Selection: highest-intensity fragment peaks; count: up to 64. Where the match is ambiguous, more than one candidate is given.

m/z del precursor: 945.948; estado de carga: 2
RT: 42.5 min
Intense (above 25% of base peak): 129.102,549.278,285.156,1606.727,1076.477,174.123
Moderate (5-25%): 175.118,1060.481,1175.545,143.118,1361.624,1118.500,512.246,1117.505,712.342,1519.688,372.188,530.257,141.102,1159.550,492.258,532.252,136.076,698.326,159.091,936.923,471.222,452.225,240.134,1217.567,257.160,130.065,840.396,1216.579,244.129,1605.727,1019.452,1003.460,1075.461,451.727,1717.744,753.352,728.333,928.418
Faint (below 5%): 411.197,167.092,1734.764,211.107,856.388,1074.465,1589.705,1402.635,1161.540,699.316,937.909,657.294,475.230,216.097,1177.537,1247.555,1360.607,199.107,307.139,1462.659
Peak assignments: 175.118 -> y1+ +R | 492.258 -> y4+ +PGY | 1462.659 -> y11+ | 1519.688 -> y12+ +G | 1606.727 -> y13+ +S | 1734.764 -> y14+ +Q | 285.156 -> b2+ +[Carbamyl]-IQ | 372.188 -> b3+ +S | 475.230 -> y4-NH3+ | 1589.705 -> y13-NH3+ | 1717.744 -> y14-NH3+ | 411.197 -> b4-H2O+ | 129.102 -> a1+ | 257.160 -> a2+ | 936.923 -> prec-H2O++ | 216.097 -> internal QS | 136.076 -> immonium Y | 159.091 -> immonium W
Putative peptide: [Carbamyl]-IQSGAWVC[Carbamidomethyl]YQYPGYR
P(correct): 35%
Precursor neutral mass: 1889.881 Da

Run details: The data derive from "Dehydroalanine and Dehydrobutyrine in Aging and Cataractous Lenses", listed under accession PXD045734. The analysed material came from Homo sapiens. Sample details: material: lens fiber cells; extract: urea-insoluble fraction; lens region: inner nucleus. Proteins were digested with trypsin. The peptide ions were fragmented by HCD; the mass spectrometer was Q Exactive.